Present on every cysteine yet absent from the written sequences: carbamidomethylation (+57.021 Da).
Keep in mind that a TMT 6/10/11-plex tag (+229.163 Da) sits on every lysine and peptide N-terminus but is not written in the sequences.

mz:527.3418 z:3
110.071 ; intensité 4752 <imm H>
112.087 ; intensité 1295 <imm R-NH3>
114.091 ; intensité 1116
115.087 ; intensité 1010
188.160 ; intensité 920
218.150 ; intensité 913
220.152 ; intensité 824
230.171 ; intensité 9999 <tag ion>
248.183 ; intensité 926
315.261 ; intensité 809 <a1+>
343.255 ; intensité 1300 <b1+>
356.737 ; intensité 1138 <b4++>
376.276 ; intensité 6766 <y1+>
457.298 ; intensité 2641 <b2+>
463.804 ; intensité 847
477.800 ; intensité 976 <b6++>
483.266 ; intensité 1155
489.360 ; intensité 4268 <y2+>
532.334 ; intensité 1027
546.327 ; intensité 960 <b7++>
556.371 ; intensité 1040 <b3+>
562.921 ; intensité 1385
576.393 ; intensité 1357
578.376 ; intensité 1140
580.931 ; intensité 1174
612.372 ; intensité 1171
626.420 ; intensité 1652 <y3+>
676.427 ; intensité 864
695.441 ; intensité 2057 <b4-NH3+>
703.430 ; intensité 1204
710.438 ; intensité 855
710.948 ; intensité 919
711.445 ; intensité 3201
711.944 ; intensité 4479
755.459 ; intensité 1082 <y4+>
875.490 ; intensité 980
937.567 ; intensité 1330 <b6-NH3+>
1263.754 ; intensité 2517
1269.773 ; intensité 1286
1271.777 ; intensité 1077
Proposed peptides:
#1 INVRIEHIK	99%
Modified residues: only the fixed ones | Elemental formula: C66[13C]8H128N18[15N]2O17 | Monoisotopic mass: 1578.9975 Da | Bonds covered: 8 of 8 | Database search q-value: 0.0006

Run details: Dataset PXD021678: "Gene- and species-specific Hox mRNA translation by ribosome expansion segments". The sample analysed here came from Mus musculus. Conditions of this sample: strain: C3H/10T1/2; material: cell lysate; extract: 4xS1m aptamer RNA pulldown, RNase A eluate. The peptides come from proteins digested with trypsin. The instrument was LTQ Orbitrap Elite, and the fragmentation method was HCD.